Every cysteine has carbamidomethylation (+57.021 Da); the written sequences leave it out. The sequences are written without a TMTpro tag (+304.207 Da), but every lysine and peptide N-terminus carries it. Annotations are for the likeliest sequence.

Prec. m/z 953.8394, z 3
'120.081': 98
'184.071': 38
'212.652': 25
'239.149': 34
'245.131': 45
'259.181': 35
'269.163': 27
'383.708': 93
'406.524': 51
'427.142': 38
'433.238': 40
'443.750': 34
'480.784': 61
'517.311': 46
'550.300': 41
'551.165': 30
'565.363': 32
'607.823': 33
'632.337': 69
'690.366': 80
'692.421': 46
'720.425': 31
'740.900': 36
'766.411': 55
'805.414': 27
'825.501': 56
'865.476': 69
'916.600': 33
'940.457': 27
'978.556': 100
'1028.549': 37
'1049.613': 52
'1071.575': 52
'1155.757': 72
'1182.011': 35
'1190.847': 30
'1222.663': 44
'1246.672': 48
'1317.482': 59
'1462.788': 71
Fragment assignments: y5 at 517.311, y6 +D at 632.337, y11 at 1071.575, y14 +FIM at 1462.788, y15^2 +F at 805.414, b4 at 766.411, b5 +V at 865.476, b6 +L at 978.556, b7 +A at 1049.613, F immonium at 120.081
ID: FQDAVLANSFFIMPATVADATAVR (0.90)
PTMs: only the fixed ones | Formula: C124[13C]7H204N30[15N]2O37S | Calculated mass: 2858.4961 Da | Error: +0.1 ppm | Matched intensity: 33% | Backbone bonds with an ion: 9 of 23 | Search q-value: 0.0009 | From protein: E3 ubiquitin-protein ligase UBR4 (UBR4, Q5T4S7) | Protein positions: 273-296 | Order taken from the database: F1-A4, N8-S9, F11-M13, P14-A18, A20-R24

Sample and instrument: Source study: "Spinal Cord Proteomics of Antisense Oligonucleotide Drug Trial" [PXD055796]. Origin (species): Homo sapiens. The peptides result from digestion with trypsin. The fragmentation method was HCD, and the measurements were made on Orbitrap Astral.